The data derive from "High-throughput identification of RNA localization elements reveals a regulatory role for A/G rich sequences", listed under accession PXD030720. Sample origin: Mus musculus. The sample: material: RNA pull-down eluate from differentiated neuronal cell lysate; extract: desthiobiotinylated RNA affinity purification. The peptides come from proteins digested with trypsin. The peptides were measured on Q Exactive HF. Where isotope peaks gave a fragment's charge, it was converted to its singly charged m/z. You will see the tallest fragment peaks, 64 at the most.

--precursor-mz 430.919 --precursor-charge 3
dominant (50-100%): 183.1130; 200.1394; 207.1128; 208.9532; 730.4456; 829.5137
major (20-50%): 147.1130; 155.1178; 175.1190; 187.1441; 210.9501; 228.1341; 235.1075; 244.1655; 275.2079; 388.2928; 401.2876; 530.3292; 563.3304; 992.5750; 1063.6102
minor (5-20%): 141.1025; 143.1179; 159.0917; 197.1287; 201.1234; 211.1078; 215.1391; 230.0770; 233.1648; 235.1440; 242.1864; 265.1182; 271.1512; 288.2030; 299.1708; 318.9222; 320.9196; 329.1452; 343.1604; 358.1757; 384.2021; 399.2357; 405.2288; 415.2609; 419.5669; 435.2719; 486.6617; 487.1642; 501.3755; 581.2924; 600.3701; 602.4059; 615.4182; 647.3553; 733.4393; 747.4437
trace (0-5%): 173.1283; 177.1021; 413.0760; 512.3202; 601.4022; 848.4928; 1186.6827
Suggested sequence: NLAYVDNILKK
ID confidence: 99%
Theoretical neutral mass: 1289.7343 Da; Explained intensity: 38%; Cleavages seen: 9 of 10; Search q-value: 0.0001; Organism: Mus musculus
Peak identities: 147.1130 (y(1)) | 200.1394 (a(2)) | 211.1078 (b(2)-NH3) | 228.1341 (b(2)) | 275.2079 (y(2)) | 299.1708 (b(3)) | 329.1452 (internal-VDN) | 343.1604 (internal-DNI) | 388.2928 (y(3)) | 415.2609 (y(7)++) | 501.3755 (y(4)) | 615.4182 (y(5)) | 730.4456 (y(6)) | 829.5137 (y(7)) | 992.5750 (y(8)) | 1063.6102 (y(9))